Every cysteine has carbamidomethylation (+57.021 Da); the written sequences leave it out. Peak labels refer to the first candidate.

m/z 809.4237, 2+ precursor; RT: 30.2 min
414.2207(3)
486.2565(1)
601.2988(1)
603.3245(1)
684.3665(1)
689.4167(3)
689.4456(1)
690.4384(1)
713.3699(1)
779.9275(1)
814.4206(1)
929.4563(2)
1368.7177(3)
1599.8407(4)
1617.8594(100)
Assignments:
m/z 689.42: y6
m/z 414.22: b3
m/z 713.37: b6
m/z 814.42: b7
Sequence: LHYADLTDASSLRR, 90%
PTMs: none; Molecular formula: C69H112N22O23; Mass error: +3.6 ppm; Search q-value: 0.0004; Residues the ladder does not order: L1-Y3, A4-L6, A9-R14

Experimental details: Organism: Arabidopsis thaliana. Seedling proteins extracted in sucrose/Tris buffer, anti-GFP magnetic bead immunoprecipitation, DTT reduction, iodoacetamide alkylation, trypsin digestion; Easy-nLC 1200 coupled to timsTOF Pro LC-MS/MS. Sample details: material: seedlings; time: 10 days; extract: anti-GFP immunoprecipitation. Protein cleavage by trypsin. How were the spectra acquired? On timsTOF Pro, using CID.